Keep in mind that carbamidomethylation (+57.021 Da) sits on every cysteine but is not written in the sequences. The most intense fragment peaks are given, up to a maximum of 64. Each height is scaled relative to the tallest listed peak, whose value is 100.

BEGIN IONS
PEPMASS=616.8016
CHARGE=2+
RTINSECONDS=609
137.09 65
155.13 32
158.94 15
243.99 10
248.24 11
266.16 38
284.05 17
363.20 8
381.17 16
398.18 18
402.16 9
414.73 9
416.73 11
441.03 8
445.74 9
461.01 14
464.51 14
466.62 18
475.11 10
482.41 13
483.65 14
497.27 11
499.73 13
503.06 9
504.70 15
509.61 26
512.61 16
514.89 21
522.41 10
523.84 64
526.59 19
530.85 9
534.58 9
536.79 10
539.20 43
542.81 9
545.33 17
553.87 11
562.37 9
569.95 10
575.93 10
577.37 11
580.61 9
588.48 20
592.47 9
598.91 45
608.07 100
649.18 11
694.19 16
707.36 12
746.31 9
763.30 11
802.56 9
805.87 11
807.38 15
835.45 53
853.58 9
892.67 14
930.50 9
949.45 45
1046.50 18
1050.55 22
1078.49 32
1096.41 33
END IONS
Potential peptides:
* GEGER(+10)PAQNEK(+8) - very high
Modified residues: a heavy SILAC label on R5 and a heavy SILAC label on K11; Formula: C36[13C]12H79N11[15N]6O20; Monoisotopic mass: 1231.5912 Da; Explained intensity: 49%; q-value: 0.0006; Protein: Heterogeneous nuclear ribonucleoprotein M (HNRNPM, P52272); Location: 38-48; Protein's organism: Homo sapiens; Precursor neutral mass: 1231.589 Da; Stretches of unproven order: E4-R5, P6-A7
Ions assigned: 608.07 is p-H2O++, 137.09 is y(1)-H2O, 523.84 is y(9)++, 835.45 is b(8), 949.45 is b(9), 539.20 is b(5), 266.16 is y(2)-H2O, 155.13 is y(1), 1078.49 is b(10), 588.48 is y(10)++, 1046.50 is y(9), 398.18 is y(3), 284.05 is y(2), 381.17 is y(3)-NH3, 807.38 is a(8), 707.36 is b(7), 243.99 is b(3)

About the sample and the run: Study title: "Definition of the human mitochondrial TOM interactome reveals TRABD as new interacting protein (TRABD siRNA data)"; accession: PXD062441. The sample comes from Homo sapiens. Sample conditions: strain: HEK293 Flp-In T-REx; material: whole cell lysate; medium: SILAC DMEM high glucose with 10% dialyzed FBS; time: 72 h after siRNA transfection; silac mix: TRABD siRNA versus non-targeting siRNA. The proteins were cleaved with trypsin. Acquired on Orbitrap Ascend with HCD. Fragment masses are of low resolution, good to about 0.5 m/z.